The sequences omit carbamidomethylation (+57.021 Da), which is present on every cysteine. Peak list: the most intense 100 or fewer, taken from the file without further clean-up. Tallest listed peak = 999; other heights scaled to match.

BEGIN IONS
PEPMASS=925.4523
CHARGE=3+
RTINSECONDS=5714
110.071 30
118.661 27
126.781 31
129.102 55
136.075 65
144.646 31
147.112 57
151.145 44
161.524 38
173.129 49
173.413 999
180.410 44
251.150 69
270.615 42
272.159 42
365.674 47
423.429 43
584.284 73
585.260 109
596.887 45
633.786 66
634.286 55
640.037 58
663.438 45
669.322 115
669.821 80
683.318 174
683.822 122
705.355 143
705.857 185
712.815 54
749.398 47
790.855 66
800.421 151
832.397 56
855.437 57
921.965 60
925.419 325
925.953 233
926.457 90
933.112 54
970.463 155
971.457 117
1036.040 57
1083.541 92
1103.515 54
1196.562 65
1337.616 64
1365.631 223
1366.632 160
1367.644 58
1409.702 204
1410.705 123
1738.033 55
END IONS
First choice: LHMSQHYQSGPVPGTAIN[Deamidated]GTLPLSHM
Match confidence: probable
Alternatives: none
PTMs: deamidation on N18 | Mass error: +1.2 ppm | Share of listed intensity explained: 39% | Bonds covered: 8 of 25 | From protein: Transcription factor SOX-2 (SOX2, P48431) | Location: 292-317 | Protein's organism: Homo sapiens
Marked peaks: 584.284 -> y5+, 855.437 -> y8+ +GTL, 970.463 -> y9+ +N[Deamidated], 1083.541 -> y10+ +I, 1409.702 -> y14+, 705.355 -> y14++, 251.150 -> b2+ +LH, 585.260 -> b10++, 633.786 -> b11++ +P, 1365.631 -> b12+ +V, 683.318 -> b12++, 272.159 -> GTL internal, 110.071 -> Imm-H, 136.075 -> Imm-Y, 634.286 -> b11++ isotope, 683.822 -> b12++ isotope, 705.857 -> y14++ isotope, 1366.632 -> b12+ isotope, 1367.644 -> b12+ 2nd isotope, 1410.705 -> y14+ isotope

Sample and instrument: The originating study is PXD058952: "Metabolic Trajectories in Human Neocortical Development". Taxon: Homo sapiens. Digestion of the proteins employed trypsin. Tandem mass spectra were obtained on Orbitrap Fusion by means of HCD fragmentation.